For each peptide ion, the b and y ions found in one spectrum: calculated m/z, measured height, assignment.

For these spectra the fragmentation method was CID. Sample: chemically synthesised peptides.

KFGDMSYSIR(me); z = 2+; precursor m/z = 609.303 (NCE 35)
[189.135,30] y1
[276.171,60] b2
[302.219,20] y2
[320.177,30] y5²⁺
[385.697,10] y6²⁺
[389.251,50] y3
[448.219,210] b4
[545.255,50] y9²⁺
[552.314,110] y4
[579.260,30] b5
[639.346,200] y5
[666.292,20] b6
[770.387,480] y6
[829.355,20] b7
[885.413,80] y7
[916.387,20] b8
[942.435,729] y8
[1029.471,70] b9
[1089.503,999] y9

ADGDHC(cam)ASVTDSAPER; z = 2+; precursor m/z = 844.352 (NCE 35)
[401.214,200] y3
[472.251,89] y4
[496.179,133] b5
[559.283,777] y5
[565.214,22] b11²⁺
[644.249,111] b13²⁺
[656.209,289] b6
[665.296,599] y12²⁺
[674.310,200] y6
[722.810,44] y13²⁺
[727.246,266] b7
[751.320,999] y14²⁺
[757.297,22] b15²⁺
[775.358,444] y7
[808.834,89] y15²⁺
[814.278,222] b8
[874.427,222] y8
[913.347,155] b9
[961.458,533] y9
[1014.395,133] b10
[1032.496,577] y10
[1129.422,466] b11
[1192.526,511] y11
[1216.453,44] b12
[1287.491,155] b13
[1329.585,44] y12
[1384.543,22] b14
[1513.586,133] b15

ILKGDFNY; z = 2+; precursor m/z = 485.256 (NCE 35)
[182.081,330] y1
[227.175,320] b2
[296.124,100] y2
[355.270,50] b3
[372.172,60] y6²⁺
[394.719,280] b7²⁺
[412.292,10] b4
[428.714,50] y7²⁺
[443.193,70] y3
[527.319,110] b5
[615.241,70] y5
[674.387,180] b6
[743.336,999] y6
[788.430,729] b7
[856.420,130] y7

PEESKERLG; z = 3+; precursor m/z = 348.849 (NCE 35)
[189.123,10] y2
[227.103,170] b2
[286.140,40] b5²⁺
[301.685,60] y5²⁺
[356.145,150] b3
[409.722,90] y7²⁺
[428.712,20] b7²⁺
[443.177,50] b4
[474.267,999] y4
[485.254,10] b8²⁺
[571.272,20] b5
[689.394,20] y6

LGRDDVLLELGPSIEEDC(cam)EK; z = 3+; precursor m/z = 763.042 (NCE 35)
[276.155,20] y2
[327.214,10] b3
[385.214,20] b7²⁺
[436.186,60] y3
[441.756,50] b8²⁺
[442.241,20] b4
[461.695,20] y7²⁺
[505.211,10] y8²⁺
[506.277,230] b9²⁺
[551.213,100] y4
[553.737,949] y9²⁺
[557.268,30] b5
[562.819,270] b10²⁺
[582.248,400] y10²⁺
[591.330,460] b11²⁺
[638.790,260] y11²⁺
[639.856,190] b12²⁺
[656.336,80] b6
[680.256,160] y5
[683.372,150] b13²⁺
[703.311,100] y12²⁺
[739.914,140] b14²⁺
[769.420,120] b7
[804.436,90] b15²⁺
[809.298,410] y6
[816.395,30] y14²⁺
[865.930,30] y15²⁺
[868.957,170] b16²⁺
[882.504,130] b8
[922.382,180] y7
[923.443,70] y16²⁺
[926.470,110] b17²⁺
[1006.486,70] b18²⁺
[1009.414,70] y8
[1011.547,330] b9
[1071.007,90] b19²⁺
[1106.467,999] y9
[1124.631,280] b10
[1163.489,589] y10
[1181.652,480] b11
[1276.573,80] y11
[1278.705,20] b12
[1405.615,30] y12

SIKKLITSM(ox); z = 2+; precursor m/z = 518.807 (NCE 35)
[166.053,310] y1
[201.123,100] b2
[253.085,390] y2
[329.218,30] b3
[342.244,10] b6²⁺
[354.133,410] y3
[354.702,70] y6²⁺
[392.768,40] b7²⁺
[418.749,999] y7²⁺
[436.284,90] b8²⁺
[457.313,140] b4
[467.217,200] y4
[475.291,110] y8²⁺
[570.397,290] b5
[580.301,130] y5
[683.481,799] b6
[708.396,480] y6
[784.529,360] b7
[836.491,729] y7
[871.561,300] b8

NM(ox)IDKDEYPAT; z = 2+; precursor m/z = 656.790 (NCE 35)
[288.155,260] y3
[375.170,50] b3
[412.195,20] y7²⁺
[451.219,120] y4
[469.709,20] y8²⁺
[490.197,90] b4
[513.216,20] b8²⁺
[526.251,30] y9²⁺
[561.742,190] b9²⁺
[580.261,30] y5
[597.261,999] b10²⁺
[599.768,280] y10²⁺
[618.292,50] b5
[733.319,40] b6
[823.383,60] y7
[862.361,110] b7
[938.410,110] y8
[1025.424,769] b8
[1051.494,20] y9
[1193.514,20] b10

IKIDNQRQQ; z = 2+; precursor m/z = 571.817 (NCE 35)
[242.186,170] b2
[275.135,10] y2
[337.172,60] y5²⁺
[355.270,120] b3
[356.703,60] b6²⁺
[431.236,130] y3
[434.754,40] b7²⁺
[451.228,60] y7²⁺
[470.297,300] b4
[498.783,460] b8²⁺
[515.275,430] y8²⁺
[559.295,350] y4
[584.340,30] b5
[673.338,539] y5
[712.399,70] b6
[788.365,609] y6
[868.500,100] b7
[901.449,999] y7
[996.559,70] b8

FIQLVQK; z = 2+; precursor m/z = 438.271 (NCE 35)
[147.113,70] y1
[261.160,350] b2
[275.171,60] y2
[308.195,60] y5²⁺
[374.240,130] y3
[389.218,170] b3
[487.324,280] y4
[502.302,80] b4
[601.371,100] b5
[615.382,999] y5
[728.466,110] y6
[729.429,110] b6